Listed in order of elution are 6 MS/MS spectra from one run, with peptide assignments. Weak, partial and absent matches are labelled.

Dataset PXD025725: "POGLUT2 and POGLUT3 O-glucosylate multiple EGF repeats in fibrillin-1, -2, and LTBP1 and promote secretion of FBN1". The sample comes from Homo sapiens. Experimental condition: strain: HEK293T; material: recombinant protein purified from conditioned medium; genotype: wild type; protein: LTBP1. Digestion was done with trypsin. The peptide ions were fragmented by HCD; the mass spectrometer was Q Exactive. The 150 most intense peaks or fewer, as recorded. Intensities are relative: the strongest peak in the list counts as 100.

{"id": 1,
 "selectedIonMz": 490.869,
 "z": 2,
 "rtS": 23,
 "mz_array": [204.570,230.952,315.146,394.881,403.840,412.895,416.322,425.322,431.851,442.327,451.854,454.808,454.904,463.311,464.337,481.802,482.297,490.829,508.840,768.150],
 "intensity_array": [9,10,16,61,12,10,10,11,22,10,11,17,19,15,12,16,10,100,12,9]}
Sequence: unidentified

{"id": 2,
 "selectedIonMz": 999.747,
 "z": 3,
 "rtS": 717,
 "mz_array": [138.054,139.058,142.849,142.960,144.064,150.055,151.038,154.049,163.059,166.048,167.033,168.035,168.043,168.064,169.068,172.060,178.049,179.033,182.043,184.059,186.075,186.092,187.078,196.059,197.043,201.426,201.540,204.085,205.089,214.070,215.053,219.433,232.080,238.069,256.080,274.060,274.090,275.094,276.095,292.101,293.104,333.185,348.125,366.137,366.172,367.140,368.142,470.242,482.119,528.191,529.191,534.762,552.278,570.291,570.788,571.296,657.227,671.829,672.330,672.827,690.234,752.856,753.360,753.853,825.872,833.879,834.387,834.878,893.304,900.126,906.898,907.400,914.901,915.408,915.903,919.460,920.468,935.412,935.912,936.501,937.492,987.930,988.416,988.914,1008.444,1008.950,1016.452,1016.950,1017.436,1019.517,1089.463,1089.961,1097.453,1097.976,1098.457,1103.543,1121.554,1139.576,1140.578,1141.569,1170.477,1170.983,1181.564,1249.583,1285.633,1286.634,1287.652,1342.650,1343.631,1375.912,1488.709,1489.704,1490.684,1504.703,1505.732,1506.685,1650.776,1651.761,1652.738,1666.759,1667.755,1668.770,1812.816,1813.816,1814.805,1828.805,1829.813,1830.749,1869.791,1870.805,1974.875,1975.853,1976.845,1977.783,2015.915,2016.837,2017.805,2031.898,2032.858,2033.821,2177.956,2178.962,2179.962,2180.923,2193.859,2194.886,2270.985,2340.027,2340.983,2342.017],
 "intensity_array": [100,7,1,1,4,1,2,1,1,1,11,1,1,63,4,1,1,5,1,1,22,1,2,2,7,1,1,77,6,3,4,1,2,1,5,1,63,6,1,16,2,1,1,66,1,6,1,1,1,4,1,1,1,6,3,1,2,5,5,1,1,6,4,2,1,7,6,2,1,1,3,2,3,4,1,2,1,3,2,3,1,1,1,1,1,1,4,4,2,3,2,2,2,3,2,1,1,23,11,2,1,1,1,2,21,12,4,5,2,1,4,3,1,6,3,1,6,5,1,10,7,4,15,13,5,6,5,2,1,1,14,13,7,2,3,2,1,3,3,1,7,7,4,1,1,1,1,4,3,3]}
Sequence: unknown

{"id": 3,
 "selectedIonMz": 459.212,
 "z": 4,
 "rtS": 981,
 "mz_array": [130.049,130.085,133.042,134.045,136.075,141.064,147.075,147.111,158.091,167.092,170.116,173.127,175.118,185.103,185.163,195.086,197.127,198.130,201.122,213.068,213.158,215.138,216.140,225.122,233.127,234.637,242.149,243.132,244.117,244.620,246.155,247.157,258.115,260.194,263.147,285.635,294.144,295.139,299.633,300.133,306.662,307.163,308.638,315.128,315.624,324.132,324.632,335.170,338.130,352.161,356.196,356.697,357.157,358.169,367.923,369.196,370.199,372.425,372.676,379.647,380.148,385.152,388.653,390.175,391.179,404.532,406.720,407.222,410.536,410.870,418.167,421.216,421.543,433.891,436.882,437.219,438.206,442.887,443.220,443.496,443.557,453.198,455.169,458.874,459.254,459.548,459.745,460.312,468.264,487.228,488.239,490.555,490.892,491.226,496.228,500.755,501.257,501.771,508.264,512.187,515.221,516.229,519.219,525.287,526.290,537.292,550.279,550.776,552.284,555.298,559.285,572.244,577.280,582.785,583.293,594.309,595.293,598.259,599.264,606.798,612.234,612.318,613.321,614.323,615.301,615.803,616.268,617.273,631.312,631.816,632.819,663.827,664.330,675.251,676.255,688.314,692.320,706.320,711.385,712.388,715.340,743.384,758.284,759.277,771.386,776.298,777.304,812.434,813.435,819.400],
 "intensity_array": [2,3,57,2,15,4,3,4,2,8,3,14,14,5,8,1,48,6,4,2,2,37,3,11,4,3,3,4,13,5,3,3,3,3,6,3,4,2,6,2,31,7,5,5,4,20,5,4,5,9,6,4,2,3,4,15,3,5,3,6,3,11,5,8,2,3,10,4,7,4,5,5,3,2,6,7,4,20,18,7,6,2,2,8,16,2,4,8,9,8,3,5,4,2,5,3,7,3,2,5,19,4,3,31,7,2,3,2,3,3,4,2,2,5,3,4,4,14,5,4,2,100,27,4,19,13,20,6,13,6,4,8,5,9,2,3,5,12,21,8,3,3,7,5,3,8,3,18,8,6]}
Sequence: not identified

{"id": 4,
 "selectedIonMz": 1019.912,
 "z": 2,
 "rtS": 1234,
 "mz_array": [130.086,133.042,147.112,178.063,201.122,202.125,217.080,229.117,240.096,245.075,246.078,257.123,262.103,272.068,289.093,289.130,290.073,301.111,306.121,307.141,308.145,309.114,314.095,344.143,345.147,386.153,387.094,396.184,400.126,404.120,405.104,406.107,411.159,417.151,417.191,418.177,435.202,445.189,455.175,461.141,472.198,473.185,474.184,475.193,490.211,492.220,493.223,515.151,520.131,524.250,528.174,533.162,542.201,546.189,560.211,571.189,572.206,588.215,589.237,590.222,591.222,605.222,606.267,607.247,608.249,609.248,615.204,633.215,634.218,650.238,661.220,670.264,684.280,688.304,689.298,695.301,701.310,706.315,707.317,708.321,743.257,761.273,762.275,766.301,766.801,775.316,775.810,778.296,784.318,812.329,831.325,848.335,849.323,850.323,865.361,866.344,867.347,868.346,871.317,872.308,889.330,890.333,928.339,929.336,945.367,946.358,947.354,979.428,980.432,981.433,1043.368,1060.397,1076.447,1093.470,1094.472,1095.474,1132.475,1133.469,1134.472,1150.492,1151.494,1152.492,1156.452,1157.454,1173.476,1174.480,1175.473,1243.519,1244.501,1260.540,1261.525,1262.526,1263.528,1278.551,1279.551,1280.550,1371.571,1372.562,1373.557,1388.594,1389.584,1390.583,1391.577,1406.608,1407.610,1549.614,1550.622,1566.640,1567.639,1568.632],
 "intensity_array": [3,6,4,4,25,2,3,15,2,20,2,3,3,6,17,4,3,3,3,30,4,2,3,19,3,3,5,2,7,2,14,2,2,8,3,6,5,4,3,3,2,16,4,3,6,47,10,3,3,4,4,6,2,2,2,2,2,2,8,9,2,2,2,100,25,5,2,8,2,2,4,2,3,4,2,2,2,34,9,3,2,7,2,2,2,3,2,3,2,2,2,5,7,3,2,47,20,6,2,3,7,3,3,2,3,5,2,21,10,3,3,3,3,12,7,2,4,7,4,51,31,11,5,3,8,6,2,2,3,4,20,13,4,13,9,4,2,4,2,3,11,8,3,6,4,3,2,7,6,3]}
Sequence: unassigned
Seems to contain ions of: DIDEC(+57.02)QQGNLC(+57.02)VNGQC(+57.02)K/2 at m/z 1019.42, with y1 147.112, b2 229.117, y2 307.141, b3 344.143, y3 435.202, b4 473.185, y4 492.220, y5 606.267, b5 633.215, b6 761.273, y7 865.361, b7 889.330, b8 946.358, b9 1060.397

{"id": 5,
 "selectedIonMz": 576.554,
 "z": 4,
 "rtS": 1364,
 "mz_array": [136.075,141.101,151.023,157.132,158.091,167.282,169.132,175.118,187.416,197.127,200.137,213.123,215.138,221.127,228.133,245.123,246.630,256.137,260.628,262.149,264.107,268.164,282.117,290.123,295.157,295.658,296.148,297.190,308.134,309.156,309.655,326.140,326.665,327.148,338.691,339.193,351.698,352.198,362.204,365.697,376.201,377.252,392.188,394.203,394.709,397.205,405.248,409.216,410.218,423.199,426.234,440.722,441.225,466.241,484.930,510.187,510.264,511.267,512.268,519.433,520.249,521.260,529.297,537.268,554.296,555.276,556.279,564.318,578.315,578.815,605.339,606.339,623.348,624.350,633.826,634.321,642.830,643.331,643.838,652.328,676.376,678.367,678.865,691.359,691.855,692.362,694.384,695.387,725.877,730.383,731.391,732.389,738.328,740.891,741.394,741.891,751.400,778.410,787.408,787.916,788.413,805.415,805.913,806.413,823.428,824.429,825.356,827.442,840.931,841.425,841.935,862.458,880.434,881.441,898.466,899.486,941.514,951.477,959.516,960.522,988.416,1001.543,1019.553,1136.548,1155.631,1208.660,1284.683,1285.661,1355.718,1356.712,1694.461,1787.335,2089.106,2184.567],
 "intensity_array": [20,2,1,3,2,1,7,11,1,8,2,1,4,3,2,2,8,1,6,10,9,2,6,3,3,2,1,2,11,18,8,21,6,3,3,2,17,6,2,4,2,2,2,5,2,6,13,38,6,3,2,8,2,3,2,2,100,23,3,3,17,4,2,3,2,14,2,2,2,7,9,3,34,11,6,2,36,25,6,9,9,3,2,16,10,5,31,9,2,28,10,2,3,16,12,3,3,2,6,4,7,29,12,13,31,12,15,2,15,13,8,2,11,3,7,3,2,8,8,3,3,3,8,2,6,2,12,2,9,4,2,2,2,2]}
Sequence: STHPPPLPAKEEPVEALTFSR
Estimated confidence: confident
Also possible: none close
Share of listed intensity explained: 75%
Residues the ladder does not order: S1-H3, K10-E11
Ion assignments:
ion	m/z
y1-NH3	158.091
int(PV-CO)	169.132
y1	175.118
int(PV)	197.127
int(AK)	200.137
int(LT)	215.138
y2-NH3	245.123
y4-H2O++	246.630
b5++	260.628
y2	262.149
int(PAK)	297.190
b3-H2O	308.134
b6++	309.156
b6++ isotope	309.655
b3	326.140
y6-H2O++	338.691
y6-H2O++ isotope	339.193
int(LTF)	362.204
b7++	365.697
y3-NH3	392.188
int(PVEA)	397.205
int(PPPL)	405.248
y3	409.216
y3 isotope	410.218
b4	423.199
int(PAKE)	426.234
y4	510.264
y4 isotope	511.267
y4 2nd isotope	512.268
b5	520.249
b15+++	537.268
int(PAKEE)	555.276
int(PAKEE) isotope	556.279
b11++	578.315
y5-H2O	605.339
y5-H2O isotope	606.339
y5	623.348
y5 isotope	624.350
b12-H2O++	633.826
b12++	642.830
b12++ isotope	643.331
b12++ 2nd isotope	643.838
int(PAKEEP)	652.328
y6-H2O	676.376
b13++	691.359
b13++ isotope	691.855
b13++ 2nd isotope	692.362
y6	694.384
y6 isotope	695.387
b7	730.383
b7 isotope	731.391
b7 2nd isotope	732.389
b14++	740.891
b14++ isotope	741.394
b14++ 2nd isotope	741.891
y14-H2O++	778.410
y14++	787.408
y14++ isotope	787.916
y14++ 2nd isotope	788.413
b15++	805.415
b15++ isotope	805.913
b15++ 2nd isotope	806.413
y7	823.428
y7 isotope	824.429
b8	827.442
b16++	840.931
b9	898.466
y9-H2O	1001.543
y9	1019.553
b11	1155.631

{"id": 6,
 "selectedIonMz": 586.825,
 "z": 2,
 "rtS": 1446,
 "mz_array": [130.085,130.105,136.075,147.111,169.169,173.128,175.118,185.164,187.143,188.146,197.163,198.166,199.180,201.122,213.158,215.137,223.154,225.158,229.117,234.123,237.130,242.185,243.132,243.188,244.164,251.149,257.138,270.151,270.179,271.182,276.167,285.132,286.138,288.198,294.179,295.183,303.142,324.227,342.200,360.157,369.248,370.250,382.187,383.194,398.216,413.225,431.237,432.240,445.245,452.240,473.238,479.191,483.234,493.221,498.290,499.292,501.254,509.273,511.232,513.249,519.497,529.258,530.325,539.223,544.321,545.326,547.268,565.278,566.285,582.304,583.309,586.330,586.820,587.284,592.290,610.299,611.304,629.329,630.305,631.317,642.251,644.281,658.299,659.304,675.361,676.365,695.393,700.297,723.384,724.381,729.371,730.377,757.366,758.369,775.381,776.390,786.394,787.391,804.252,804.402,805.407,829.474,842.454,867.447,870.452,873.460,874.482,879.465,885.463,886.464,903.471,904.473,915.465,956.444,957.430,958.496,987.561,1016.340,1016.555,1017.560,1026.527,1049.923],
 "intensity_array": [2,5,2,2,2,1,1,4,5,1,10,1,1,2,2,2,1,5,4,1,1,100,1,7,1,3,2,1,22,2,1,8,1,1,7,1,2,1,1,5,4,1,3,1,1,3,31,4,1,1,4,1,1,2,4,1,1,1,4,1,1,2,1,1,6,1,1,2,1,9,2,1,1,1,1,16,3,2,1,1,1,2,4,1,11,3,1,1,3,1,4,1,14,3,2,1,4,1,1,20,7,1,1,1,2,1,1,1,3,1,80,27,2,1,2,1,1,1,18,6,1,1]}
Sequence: unassigned